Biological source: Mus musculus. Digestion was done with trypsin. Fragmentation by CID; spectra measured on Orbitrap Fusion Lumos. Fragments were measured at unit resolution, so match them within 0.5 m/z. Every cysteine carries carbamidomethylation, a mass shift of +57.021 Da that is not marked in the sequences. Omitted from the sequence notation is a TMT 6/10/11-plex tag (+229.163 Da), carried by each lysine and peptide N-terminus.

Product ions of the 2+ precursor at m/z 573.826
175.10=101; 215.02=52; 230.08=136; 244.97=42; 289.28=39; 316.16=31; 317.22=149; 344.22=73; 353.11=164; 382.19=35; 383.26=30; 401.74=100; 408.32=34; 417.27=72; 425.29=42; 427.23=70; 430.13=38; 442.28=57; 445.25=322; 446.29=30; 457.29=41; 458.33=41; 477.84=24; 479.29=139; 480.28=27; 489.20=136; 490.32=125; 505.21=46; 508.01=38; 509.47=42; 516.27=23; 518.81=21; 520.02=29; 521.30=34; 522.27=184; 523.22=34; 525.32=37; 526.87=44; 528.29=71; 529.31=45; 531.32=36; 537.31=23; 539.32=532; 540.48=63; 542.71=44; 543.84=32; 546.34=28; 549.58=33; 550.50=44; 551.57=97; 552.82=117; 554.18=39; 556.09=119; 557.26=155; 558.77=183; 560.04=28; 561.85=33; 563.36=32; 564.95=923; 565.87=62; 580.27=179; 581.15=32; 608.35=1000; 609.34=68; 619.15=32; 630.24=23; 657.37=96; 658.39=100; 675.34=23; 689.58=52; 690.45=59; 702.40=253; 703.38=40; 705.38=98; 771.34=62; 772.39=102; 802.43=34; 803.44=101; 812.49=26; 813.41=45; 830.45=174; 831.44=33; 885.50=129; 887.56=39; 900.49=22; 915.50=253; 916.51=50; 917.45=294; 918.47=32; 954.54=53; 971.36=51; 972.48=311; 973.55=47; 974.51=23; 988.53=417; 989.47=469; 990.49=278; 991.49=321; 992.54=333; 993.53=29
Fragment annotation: 175.10: y1 +R, 442.28: y4 +PLG, 539.32: y5 +P, 702.40: y6 +Y, 830.45: y7 +Q, 317.22: b1 +S, 445.25: b2 +Q, 608.35: b3 +Y, 705.38: b4 +P, 802.43: b5 +P, 915.50: b6 +L, 972.48: b7 +G, 425.29: y4-NH3, 522.27: y5-NH3, 813.41: y7-NH3, 427.23: b2-H2O, 954.54: b7-H2O, 289.28: a1, 417.27: a2, 580.27: a3, 887.56: a6, 564.95: parent-H2O^2, 446.29: b2+i, 523.22: y5-NH3+i, 540.48: y5+i, 609.34: b3+i, 703.38: y6+i, 831.44: y7+i, 916.51: b6+i, 973.55: b7+i
Peptide: SQYPPLGR (secure, 99%)
Calculated mass: 1145.6396 Da
Explained intensity: 47%
Backbone bonds with an ion: 7 of 7
Termini: one end was not made by the enzyme
Order taken from the database: none